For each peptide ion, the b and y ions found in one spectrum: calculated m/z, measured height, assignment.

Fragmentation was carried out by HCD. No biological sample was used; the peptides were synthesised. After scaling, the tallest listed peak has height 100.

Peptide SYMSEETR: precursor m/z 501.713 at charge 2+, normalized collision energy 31
* 752.324 | 100 "y6"
* 621.284 | 67 "y5"
* 251.103 | 31 "b2"
* 276.167 | 11 "y2"
* 534.252 | 11 "y4"
* 405.209 | 6 "y3"
* 376.666 | 3 "y6(2+)"
* 175.119 | 3 "y1"
* 915.388 | 2 "y7"
* 382.143 | 2 "b3"
* 458.197 | 1 "y7(2+)"
* 469.175 | 1 "b4"

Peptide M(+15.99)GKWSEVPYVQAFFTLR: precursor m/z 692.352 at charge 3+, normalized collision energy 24
* 621.338 | 100 "y10(2+)"
* 834.381 | 82 "b7"
* 882.483 | 68 "y7"
* 754.425 | 57 "y6"
* 683.388 | 57 "y5"
* 547.752 | 29 "b9(2+)"
* 466.221 | 29 "b8(2+)"
* 536.319 | 25 "y4"
* 597.287 | 23 "b10(2+)"
* 696.834 | 22 "b12(2+)"
* 981.552 | 21 "y8"
* 1094.498 | 20 "b9"
* 735.313 | 18 "b6"
* 661.316 | 15 "b11(2+)"
* 1241.668 | 14 "y10"
* 389.251 | 12 "y3"
* 770.369 | 11 "b13(2+)"
* 1193.566 | 10 "b10"
* 417.694 | 10 "b7(2+)"
* 491.279 | 9 "y8(2+)"
* 1144.615 | 8 "y9"
* 441.745 | 7 "y7(2+)"
* 288.203 | 5 "y2"
* 175.119 | 4 "y1"
* 670.872 | 4 "y11(2+)"
* 368.160 | 4 "b6(2+)"
* 519.238 | 2 "b4"
* 342.197 | 2 "y5(2+)"
* 333.159 | 2 "b3"
* 964.507 | 1 "y16(2+)"
* 931.434 | 1 "b8"
* 894.427 | 1 "b15(2+)"
* 377.716 | 1 "y6(2+)"
* 1392.662 | 1 "b12"

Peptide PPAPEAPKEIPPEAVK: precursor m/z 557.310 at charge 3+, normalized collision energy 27
* 640.366 | 100 "y6"
* 786.935 | 86 "y15(2+)"
* 515.782 | 41 "b10(2+)"
* 563.282 | 38 "b6"
* 320.687 | 35 "y6(2+)"
* 702.890 | 35 "y13(2+)"
* 459.240 | 34 "b9(2+)"
* 712.875 | 25 "b14(2+)"
* 677.356 | 23 "b13(2+)"
* 762.409 | 21 "b15(2+)"
* 753.451 | 18 "y7"
* 882.493 | 18 "y8"
* 738.409 | 17 "y14(2+)"
* 589.843 | 14 "y11(2+)"
* 492.245 | 11 "b5"
* 788.430 | 11 "b8"
* 147.113 | 11 "y1"
* 1030.557 | 9 "b10"
* 543.314 | 9 "y5"
* 554.324 | 9 "y10(2+)"
* 564.308 | 8 "b11(2+)"
* 917.473 | 7 "b9"
* 266.150 | 5 "b3"
* 317.218 | 5 "y3"
* 195.113 | 5 "b2"
* 246.181 | 5 "y2"
* 1107.641 | 4 "y10"
* 394.719 | 4 "b8(2+)"
* 660.335 | 2 "b7"
* 505.798 | 1 "y9(2+)"
* 377.229 | 1 "y7(2+)"
* 1010.588 | 1 "y9"

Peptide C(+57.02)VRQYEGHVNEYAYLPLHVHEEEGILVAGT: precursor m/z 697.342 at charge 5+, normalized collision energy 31
* 803.857 | 100 "b13(2+)"
* 970.780 | 75 "b24(3+)"
* 686.807 | 57 "b11(2+)"
* 768.338 | 53 "b12(2+)"
* 885.389 | 52 "b14(2+)"
* 120.066 | 32 "y1"
* 941.931 | 28 "b15(2+)"
* 177.087 | 24 "y2"
* 622.285 | 20 "b10(2+)"
* 1008.475 | 19 "b25(3+)"
* 515.730 | 18 "b8(2+)"
* 627.322 | 14 "y12(2+)"
* 565.264 | 11 "b9(2+)"
* 836.372 | 9 "b6"
* 1030.452 | 8 "b8"
* 951.773 | 7 "b23(3+)"
* 1129.521 | 7 "b9"
* 458.207 | 3 "b11(3+)"
* 1165.063 | 3 "b19(2+)"

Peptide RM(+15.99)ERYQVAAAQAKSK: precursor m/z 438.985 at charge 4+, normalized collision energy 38
* 440.708 | 100 "b6(2+)"
* 525.761 | 53 "b8(2+)"
* 234.145 | 52 "y2"
* 490.243 | 45 "b7(2+)"
* 561.280 | 39 "b9(2+)"
* 433.277 | 38 "y4"
* 362.240 | 19 "y3"
* 596.798 | 16 "b10(2+)"
* 376.679 | 14 "b5(2+)"
* 398.201 | 11 "b10(3+)"
* 147.113 | 10 "y1"
* 295.147 | 9 "b4(2+)"
* 632.373 | 8 "y6"
* 660.828 | 5 "b11(2+)"
* 703.410 | 4 "y7"
* 217.142 | 4 "y4(2+)"
* 316.690 | 3 "y6(2+)"
* 294.141 | 3 "b6(3+)"
* 774.447 | 2 "y8"
* 281.171 | 1 "y5(2+)"
* 352.208 | 1 "y7(2+)"
* 304.144 | 1 "b2"
* 589.287 | 1 "b4"
* 387.727 | 1 "y8(2+)"
* 696.346 | 1 "b12(2+)"
* 181.624 | 1 "y3(2+)"
* 752.351 | 1 "b5"
* 536.275 | 1 "b14(3+)"
* 327.164 | 1 "b7(3+)"

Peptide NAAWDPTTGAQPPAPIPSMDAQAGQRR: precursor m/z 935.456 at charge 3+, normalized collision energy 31
* 1124.069 | 100 "y22(2+)"
* 846.436 | 72 "y16(2+)"
* 1181.582 | 24 "y23(2+)"
* 186.087 | 24 "b2"
* 257.124 | 23 "b3"
* 974.495 | 22 "y19(2+)"
* 608.796 | 15 "y11(2+)"
* 1274.622 | 13 "y24(2+)"
* 786.433 | 12 "y7"
* 797.910 | 9 "y15(2+)"
* 1025.018 | 8 "y20(2+)"
* 945.984 | 7 "y18(2+)"
* 910.465 | 7 "y17(2+)"
* 713.865 | 6 "y13(2+)"
* 1075.542 | 6 "y21(2+)"
* 558.231 | 5 "b5"
* 1310.140 | 5 "y25(2+)"
* 175.119 | 4 "y1"
* 443.204 | 4 "b4"
* 901.460 | 3 "y8"
* 393.720 | 2 "y7(2+)"
* 857.379 | 2 "b8"
* 749.383 | 2 "y14(2+)"
* 1113.496 | 2 "b11"
* 985.437 | 1 "b10"